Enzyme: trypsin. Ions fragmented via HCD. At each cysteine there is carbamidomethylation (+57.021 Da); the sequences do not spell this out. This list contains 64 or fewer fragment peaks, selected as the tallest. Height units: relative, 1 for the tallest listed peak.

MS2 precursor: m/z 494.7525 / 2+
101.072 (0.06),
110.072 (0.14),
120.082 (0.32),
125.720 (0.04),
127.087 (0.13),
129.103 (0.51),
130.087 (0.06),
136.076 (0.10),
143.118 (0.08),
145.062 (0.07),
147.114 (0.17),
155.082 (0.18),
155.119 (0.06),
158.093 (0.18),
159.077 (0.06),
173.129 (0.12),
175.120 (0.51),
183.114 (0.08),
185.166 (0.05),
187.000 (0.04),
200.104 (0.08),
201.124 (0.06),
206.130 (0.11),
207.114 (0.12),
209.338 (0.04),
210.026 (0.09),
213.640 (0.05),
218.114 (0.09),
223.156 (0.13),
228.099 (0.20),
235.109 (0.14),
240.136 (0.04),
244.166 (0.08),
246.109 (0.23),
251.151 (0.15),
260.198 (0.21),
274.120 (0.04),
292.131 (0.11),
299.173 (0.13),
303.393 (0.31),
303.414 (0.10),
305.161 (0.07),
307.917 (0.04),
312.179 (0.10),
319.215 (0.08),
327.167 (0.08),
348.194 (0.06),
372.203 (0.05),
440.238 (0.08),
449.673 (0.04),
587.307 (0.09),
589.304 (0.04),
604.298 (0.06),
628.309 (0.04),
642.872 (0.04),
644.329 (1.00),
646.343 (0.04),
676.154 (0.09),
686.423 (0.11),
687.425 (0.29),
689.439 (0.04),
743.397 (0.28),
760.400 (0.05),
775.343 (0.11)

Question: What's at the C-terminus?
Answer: Arginine, written R.

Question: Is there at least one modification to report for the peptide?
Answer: None to report.

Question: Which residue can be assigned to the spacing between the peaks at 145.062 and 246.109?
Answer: The two peaks differ by 101.047; this matches threonine (T), residue mass 101.048.

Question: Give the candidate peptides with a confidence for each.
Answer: SGTVGFQHR, firm, 99%

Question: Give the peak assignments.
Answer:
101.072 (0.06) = imm. Q,
110.072 (0.14) = imm. H,
120.082 (0.32) = imm. F,
125.720 (0.04) = ?,
127.087 (0.13) = ?,
129.103 (0.51) = ?,
130.087 (0.06) = ?,
136.076 (0.10) = ?,
143.118 (0.08) = ?,
145.062 (0.07) = b2,
147.114 (0.17) = ?,
155.082 (0.18) = ?,
155.119 (0.06) = ?,
158.093 (0.18) = y1-NH3,
159.077 (0.06) = int GT,
173.129 (0.12) = int TV-CO,
175.120 (0.51) = y1,
183.114 (0.08) = int TV-H2O,
185.166 (0.05) = ?,
187.000 (0.04) = ?,
200.104 (0.08) = ?,
201.124 (0.06) = int TV,
206.130 (0.11) = ?,
207.114 (0.12) = ?,
209.338 (0.04) = ?,
210.026 (0.09) = ?,
213.640 (0.05) = ?,
218.114 (0.09) = a3,
223.156 (0.13) = ?,
228.099 (0.20) = b3-H2O,
235.109 (0.14) = ?,
240.136 (0.04) = ?,
244.166 (0.08) = ?,
246.109 (0.23) = b3,
251.151 (0.15) = ?,
260.198 (0.21) = ?,
274.120 (0.04) = ?,
292.131 (0.11) = ?,
299.173 (0.13) = ?,
303.393 (0.31) = ?,
303.414 (0.10) = ?,
305.161 (0.07) = ?,
307.917 (0.04) = ?,
312.179 (0.10) = y2,
319.215 (0.08) = ?,
327.167 (0.08) = b4-H2O,
348.194 (0.06) = ?,
372.203 (0.05) = y6++,
440.238 (0.08) = y3,
449.673 (0.04) = ?,
587.307 (0.09) = y4,
589.304 (0.04) = ?,
604.298 (0.06) = ?,
628.309 (0.04) = ?,
642.872 (0.04) = ?,
644.329 (1.00) = y5,
646.343 (0.04) = ?,
676.154 (0.09) = ?,
686.423 (0.11) = ?,
687.425 (0.29) = ?,
689.439 (0.04) = ?,
743.397 (0.28) = y6,
760.400 (0.05) = ?,
775.343 (0.11) = ?

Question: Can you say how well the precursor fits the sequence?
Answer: We calculate m/z 494.7516, so the error is +1.8 ppm.

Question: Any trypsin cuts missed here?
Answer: No missed cleavages.

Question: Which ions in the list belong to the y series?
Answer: y1, y2, y3, y4, y5 and y6.